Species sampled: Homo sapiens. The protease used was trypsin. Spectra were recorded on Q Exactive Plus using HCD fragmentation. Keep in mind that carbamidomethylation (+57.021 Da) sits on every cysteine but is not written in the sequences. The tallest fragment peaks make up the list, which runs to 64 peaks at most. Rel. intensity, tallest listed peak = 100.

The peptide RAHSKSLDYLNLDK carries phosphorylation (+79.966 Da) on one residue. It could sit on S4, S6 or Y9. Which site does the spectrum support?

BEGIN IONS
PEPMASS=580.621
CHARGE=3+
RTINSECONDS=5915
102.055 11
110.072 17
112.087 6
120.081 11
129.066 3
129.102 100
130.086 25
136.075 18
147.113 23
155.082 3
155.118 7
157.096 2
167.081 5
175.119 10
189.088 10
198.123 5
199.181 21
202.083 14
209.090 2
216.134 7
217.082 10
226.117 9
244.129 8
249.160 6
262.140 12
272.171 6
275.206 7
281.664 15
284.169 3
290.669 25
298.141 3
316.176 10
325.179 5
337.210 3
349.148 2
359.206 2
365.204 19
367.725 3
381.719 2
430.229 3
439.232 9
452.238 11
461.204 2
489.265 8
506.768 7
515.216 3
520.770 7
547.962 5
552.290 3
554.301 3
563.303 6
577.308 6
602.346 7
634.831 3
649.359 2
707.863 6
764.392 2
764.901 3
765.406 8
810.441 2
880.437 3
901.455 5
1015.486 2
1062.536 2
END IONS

The modification is on S6: RAHSKS(ph)LDYLNLDK. Placement on S6 fits b5 2+ at 290.669 and b4 at 452.238; placement on S4 does not. Localization to S6 is in line with y6 at 765.406 and y7 at 880.437; localization to Y9 is not.

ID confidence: 98%
Marked peaks: 110.072 [imm H], 112.087 [imm R-NH3], 129.102 [y1-H2O], 130.086 [y1-NH3], 136.075 [imm Y], 147.113 [y1], 198.123 [internal SK-H2O], 216.134 [internal SK], 244.129 [y2-H2O], 262.140 [y2], 281.664 [b5-H2O 2+], 290.669 [b5 2+], 325.179 [b6-H3PO4 2+], 337.210 [a3], 365.204 [b3], 381.719 [b7-H3PO4 2+], 439.232 [b8-H3PO4 2+], 452.238 [b4], 489.265 [y4], 520.770 [b9-H3PO4 2+], 547.962 [precursor-H3PO4 3+], 563.303 [b5-NH3], 577.308 [b10-H3PO4 2+], 602.346 [y5], 649.359 [b6-H3PO4], 707.863 [y12-H3PO4 2+], 765.406 [y6], 880.437 [y7], 1062.536 [y9-H3PO4]